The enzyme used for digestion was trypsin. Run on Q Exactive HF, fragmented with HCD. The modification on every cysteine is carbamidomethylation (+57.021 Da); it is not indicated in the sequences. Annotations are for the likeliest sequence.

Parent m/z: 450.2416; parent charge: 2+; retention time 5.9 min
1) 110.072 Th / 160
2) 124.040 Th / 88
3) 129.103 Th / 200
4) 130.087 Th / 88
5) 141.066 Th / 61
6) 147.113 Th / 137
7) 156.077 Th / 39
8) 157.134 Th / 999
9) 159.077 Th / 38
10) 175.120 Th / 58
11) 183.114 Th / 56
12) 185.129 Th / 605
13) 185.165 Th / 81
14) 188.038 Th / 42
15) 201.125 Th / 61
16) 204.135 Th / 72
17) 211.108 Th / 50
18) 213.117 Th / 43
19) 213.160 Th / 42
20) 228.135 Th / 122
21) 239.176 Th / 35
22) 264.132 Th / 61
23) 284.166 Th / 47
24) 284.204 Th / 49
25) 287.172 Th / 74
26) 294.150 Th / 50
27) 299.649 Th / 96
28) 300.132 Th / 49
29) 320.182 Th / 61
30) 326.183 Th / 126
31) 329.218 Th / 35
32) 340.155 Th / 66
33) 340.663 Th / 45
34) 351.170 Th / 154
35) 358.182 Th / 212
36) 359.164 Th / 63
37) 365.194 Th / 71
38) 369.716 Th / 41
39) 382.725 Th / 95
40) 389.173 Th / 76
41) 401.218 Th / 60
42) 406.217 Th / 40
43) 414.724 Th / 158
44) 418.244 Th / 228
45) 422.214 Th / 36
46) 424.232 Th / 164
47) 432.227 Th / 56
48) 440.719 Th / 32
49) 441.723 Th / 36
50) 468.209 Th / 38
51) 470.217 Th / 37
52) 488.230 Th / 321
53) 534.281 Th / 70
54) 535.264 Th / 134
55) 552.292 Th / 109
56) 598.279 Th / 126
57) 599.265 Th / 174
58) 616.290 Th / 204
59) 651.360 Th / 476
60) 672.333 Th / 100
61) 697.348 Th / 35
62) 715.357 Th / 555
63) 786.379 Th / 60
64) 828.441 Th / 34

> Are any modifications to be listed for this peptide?
Yes - oxidation on M7.

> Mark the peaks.
| m/z | ion |
|---|---|
| 147.113 | y1 +K |
| 294.150 | y2 +M[+15.9949] |
| 351.170 | y3 +G |
| 488.230 | y4 +H |
| 616.290 | y5 +Q |
| 715.357 | y6 +V |
| 358.182 | y6^2 |
| 828.441 | y7 +L |
| 414.724 | y7^2 |
| 185.129 | b2 +AL |
| 129.103 | y1-H2O |
| 130.087 | y1-NH3 |
| 287.172 | y3-CH4SO |
| 424.232 | y4-CH4SO |
| 470.217 | y4-H2O |
| 552.292 | y5-CH4SO |
| 599.265 | y5-NH3 |
| 300.132 | y5-NH3^2 |
| 651.360 | y6-CH4SO |
| 326.183 | y6-CH4SO^2 |
| 382.725 | y7-CH4SO^2 |
| 157.134 | a2 |
| 418.244 | prec-CH4SO^2 |
| 185.165 | int(LV-CO) |
| 213.160 | int(LV) |
| 228.135 | int(VQ) |
| 365.194 | int(VQH) |
| 422.214 | int(VQHG) |
| 110.072 | immonium H |

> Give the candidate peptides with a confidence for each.
ALVQHGM[+15.9949]K
Confidence: high
Could also be: none

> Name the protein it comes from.
Dehydrogenase/reductase SDR family member 11 (dhrs11a, A5WUM7), residues 28 to 35; it is shared, with other genes numbering 1.

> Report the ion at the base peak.
mz=157.134; ion=a2; description=the first 2 residues (AL), charge 1+, minus CO

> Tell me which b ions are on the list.
b2.

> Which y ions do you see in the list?
y1, y2, y3, y4, y5, y6 and y7.